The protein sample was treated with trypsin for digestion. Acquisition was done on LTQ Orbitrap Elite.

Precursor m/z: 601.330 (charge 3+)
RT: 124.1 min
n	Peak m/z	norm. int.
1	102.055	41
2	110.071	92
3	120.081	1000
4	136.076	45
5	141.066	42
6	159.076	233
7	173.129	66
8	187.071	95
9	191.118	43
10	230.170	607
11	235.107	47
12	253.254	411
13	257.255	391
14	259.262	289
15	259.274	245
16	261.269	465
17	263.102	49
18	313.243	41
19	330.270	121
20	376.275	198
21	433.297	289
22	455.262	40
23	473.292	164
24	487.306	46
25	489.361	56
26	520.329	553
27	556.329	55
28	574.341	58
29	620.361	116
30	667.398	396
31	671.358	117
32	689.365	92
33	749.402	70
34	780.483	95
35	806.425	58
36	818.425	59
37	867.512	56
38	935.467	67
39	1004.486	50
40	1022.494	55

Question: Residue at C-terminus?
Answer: Lysine (K)

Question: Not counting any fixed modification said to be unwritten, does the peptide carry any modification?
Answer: Yes. To report: a TMT 6/10/11-plex tag on K5 and a TMT 6/10/11-plex tag on K12.

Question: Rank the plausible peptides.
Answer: DAFDK[TMT6plex]ESLFSGK[TMT6plex]
Probability: 99%
Alternatives: none in contention

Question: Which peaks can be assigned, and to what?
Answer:
E immonium	102.055
F immonium	120.081
a2	159.076
b2	187.071
cleaved tag	230.170
int. FS	235.107
int. FD	263.102
y1	376.275
y2	433.297
int. DK[TMT6plex]	473.292
int. K[TMT6plex]E	487.306
y3	520.329
int. K[TMT6plex]ES-H2O	556.329
int. K[TMT6plex]ES	574.341
int. FDK[TMT6plex]	620.361
y4	667.398
int. DK[TMT6plex]ES	689.365
int. FDK[TMT6plex]E	749.402
y5	780.483
b5	806.425
y6	867.512
b6	935.467
b7-H2O	1004.486
b7	1022.494

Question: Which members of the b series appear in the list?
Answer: b2, b5, b6 and b7.

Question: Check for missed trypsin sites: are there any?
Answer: 1 altogether: after K5.